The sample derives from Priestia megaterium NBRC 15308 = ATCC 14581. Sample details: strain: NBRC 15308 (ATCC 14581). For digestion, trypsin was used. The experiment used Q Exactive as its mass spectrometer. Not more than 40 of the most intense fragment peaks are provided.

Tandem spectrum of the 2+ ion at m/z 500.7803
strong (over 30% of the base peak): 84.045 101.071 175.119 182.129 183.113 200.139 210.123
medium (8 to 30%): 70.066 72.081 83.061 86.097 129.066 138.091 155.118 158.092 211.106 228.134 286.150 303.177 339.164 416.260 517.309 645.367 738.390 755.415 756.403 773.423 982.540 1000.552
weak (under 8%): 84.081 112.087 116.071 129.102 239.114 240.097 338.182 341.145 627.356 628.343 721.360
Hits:
* QVQQTLQR [secure]
Modified residues: none
Chemical formula: C41H73N15O14
Calculated mass: 999.5461 Da
Explained intensity: 60%
Cleavages seen: 6 of 7
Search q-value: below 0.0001
Order taken from the database: Q1-V2
Marked peaks: immonium V 72.081 | immonium Q-17 84.045 | immonium L/I 86.097 | a1 101.071 | immonium R-17 112.087 | y1-17 158.092 | y1 175.119 | a2 200.139 | b2-18 210.123 | b2-17 211.106 | b2 228.134 | y2-17 286.150 | y2 303.177 | b3-18 338.182 | b3-17 339.164 | y3 416.260 | y4 517.309 | y5-18 627.356 | y5-17 628.343 | y5 645.367 | y6-18 755.415 | y6-17 756.403 | y6 773.423 | p 1000.552